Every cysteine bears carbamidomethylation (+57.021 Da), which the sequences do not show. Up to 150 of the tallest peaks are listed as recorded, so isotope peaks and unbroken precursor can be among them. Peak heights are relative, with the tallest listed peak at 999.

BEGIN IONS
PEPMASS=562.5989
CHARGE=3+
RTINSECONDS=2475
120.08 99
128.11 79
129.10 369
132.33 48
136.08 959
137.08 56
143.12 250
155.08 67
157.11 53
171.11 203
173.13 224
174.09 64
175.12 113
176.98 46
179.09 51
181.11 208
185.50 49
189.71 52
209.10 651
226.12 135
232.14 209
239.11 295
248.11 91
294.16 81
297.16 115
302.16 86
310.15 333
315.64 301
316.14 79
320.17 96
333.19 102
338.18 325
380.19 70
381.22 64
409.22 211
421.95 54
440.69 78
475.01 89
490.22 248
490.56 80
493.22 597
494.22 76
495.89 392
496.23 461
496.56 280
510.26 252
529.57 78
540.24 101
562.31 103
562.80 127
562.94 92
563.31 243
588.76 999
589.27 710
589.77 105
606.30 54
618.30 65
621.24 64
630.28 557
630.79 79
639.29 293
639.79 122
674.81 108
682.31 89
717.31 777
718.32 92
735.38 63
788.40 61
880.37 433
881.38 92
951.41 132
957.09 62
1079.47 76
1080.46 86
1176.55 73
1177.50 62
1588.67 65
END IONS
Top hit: VTHATPGAAYSHCASR
Match confidence: 99%
Modifications: only the fixed ones; Molecular formula: C70H108N24O23S; Precursor mass error: +0.5 ppm; Matched intensity: 76%; Backbone bonds with an ion: 13 of 15; Source protein: Alkaline phosphatase (TRIADDRAFT_54135, B3RR75); Location: 168-183; Observed mass: 1684.775 Da; Order not shown by the fragments: G7-A8, A14-S15
Assignments: 136.08 [immonium Y], 137.08 [immonium Y M+1], 155.08 [int. PG], 157.11 [y1-H2O], 173.13 [a2], 175.12 [y1], 181.11 [int. HA-CO], 209.10 [int. HA], 226.12 [int. PGA], 239.11 [int. TH], 297.16 [int. PGAA], 310.15 [int. THA], 315.64 [y5 2+], 316.14 [y5 2+ M+1], 320.17 [b3-H2O], 333.19 [y3], 338.18 [b3], 381.22 [a4], 409.22 [b4], 440.69 [y7 2+], 493.22 [y4], 494.22 [y4 M+1], 495.89 [y14 3+], 496.23 [y14 3+ M+1], 496.56 [y14 3+ M+2], 510.26 [b5], 529.57 [y15 3+], 540.24 [y10 2+], 588.76 [y11 2+], 589.27 [y11 2+ M+1], 589.77 [y11 2+ M+2], 630.28 [y5], 639.29 [y12 2+], 639.79 [y12 2+ M+1], 674.81 [y13 2+], 717.31 [y6], 718.32 [y6 M+1], 735.38 [b8], 788.40 [b9-H2O], 880.37 [y7], 881.38 [y7 M+1], 951.41 [y8], 1079.47 [y10]

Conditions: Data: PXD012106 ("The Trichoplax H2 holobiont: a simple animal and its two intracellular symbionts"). Organism: Trichoplax sp. H2. Sample details: material: whole animals. Digestion was done with trypsin. MS instrument: Q Exactive | fragmentation: HCD.